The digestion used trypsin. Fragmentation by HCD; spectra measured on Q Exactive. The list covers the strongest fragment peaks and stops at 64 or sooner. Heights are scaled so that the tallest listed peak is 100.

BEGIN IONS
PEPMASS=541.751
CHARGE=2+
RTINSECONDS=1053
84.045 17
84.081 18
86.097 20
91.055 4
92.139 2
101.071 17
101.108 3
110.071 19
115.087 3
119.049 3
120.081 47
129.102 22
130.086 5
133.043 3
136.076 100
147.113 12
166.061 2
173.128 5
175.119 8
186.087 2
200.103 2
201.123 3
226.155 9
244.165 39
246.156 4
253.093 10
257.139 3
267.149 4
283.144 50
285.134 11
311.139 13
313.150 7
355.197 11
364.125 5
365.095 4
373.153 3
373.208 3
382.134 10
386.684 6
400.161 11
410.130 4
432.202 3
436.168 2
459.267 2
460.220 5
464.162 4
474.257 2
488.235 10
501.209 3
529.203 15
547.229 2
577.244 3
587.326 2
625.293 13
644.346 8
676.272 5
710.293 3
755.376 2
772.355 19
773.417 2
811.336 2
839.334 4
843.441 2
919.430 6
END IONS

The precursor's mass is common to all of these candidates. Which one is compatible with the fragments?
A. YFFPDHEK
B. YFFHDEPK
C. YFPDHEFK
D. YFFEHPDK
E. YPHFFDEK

B, peptide YFFHDEPK.

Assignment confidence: 99%
Assignments:
* 147.113 = y1
* 244.165 = y2
* 373.208 = y3
* 488.235 = y4
* 625.293 = y5
* 313.150 = y5^2
* 772.355 = y6
* 386.684 = y6^2
* 919.430 = y7
* 460.220 = y7^2
* 311.139 = b2
* 710.293 = b5
* 839.334 = b6
* 129.102 = y1-H2O
* 130.086 = y1-NH3
* 226.155 = y2-H2O
* 355.197 = y3-H2O
* 283.144 = a2
* 811.336 = a6
* 253.093 = internal HD
* 257.139 = internal FH-CO
* 285.134 = internal FH
* 364.125 = internal HDE-H2O
* 382.134 = internal HDE
* 400.161 = internal FHD
* 432.202 = internal FFH
* 529.203 = internal FHDE
* 547.229 = internal FFHD
* 84.045 = E-H2O immonium
* 84.081 = K-NH3 immonium
* 101.108 = K immonium
* 110.071 = H immonium
* 120.081 = F immonium
* 136.076 = Y immonium
Probably mixed in: M[Oxidation]GC[Carbamidomethyl]VIQAAQGQNVAR (3+), giving y1 175.119, y2 246.156, b3 365.095, y4 459.267, b4 464.162, b5 577.244, y5 587.326, y6 644.346, y8 843.441